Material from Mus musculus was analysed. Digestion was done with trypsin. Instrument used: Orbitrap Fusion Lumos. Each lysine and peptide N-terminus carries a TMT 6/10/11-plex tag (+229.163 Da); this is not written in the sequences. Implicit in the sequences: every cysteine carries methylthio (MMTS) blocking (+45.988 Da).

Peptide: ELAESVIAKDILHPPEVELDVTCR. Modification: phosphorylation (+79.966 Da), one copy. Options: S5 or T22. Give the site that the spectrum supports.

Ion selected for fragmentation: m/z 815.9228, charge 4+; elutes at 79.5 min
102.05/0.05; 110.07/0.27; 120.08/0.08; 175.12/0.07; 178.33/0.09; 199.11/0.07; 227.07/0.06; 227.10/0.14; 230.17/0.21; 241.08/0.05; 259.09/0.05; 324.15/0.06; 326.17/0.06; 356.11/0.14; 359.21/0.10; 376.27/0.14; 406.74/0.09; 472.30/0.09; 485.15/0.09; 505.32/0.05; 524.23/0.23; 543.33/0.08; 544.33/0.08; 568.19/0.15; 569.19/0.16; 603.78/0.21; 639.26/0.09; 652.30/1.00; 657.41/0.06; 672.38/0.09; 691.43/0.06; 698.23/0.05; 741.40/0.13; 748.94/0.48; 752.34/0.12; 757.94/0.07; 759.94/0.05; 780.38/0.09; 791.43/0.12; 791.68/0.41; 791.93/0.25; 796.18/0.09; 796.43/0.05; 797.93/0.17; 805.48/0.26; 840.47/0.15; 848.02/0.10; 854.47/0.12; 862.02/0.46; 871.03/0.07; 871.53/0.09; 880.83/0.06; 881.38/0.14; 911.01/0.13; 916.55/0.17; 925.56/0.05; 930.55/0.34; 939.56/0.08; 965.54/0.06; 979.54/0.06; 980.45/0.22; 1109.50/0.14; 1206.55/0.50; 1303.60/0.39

The peptide is ELAES[Phospho]VIAKDILHPPEVELDVTCR; the site is S5. The signal assigned to y(11) 2+ at 652.30, y(10) at 1206.55 and y(11) at 1303.60 is compatible with S5 and not with T22.

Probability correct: 99%
Marked peaks: 175.12: y(1); 524.23: y(4); 639.26: y(5); 752.34: y(6); 881.38: y(7); 980.45: y(8); 1109.50: y(9); 1206.55: y(10); 603.78: y(10) 2+; 1303.60: y(11); 652.30: y(11) 2+; 359.21: b(1); 472.30: b(2); 543.33: b(3); 672.38: b(4); 797.93: b(10) 2+; 854.47: b(11) 2+; 911.01: b(12) 2+; 979.54: b(13) 2+; 741.40: b(5)-H3PO4; 840.47: b(6)-H3PO4; 691.43: b(9)-H3PO4 2+; 748.94: b(10)-H3PO4 2+; 805.48: b(11)-H3PO4 2+; 862.02: b(12)-H3PO4 2+; 930.55: b(13)-H3PO4 2+; 791.43: prec-H3PO4 4+; 199.11: PE-CO internal; 227.10: PE internal; 324.15: PPE internal; 326.17: PEV internal; 544.33: AKD internal; 657.41: IAKD internal; 102.05: immonium E; 110.07: immonium H; 230.17: whole tag; 791.68: prec-H3PO4 4+ M+1; 791.93: prec-H3PO4 4+ M+2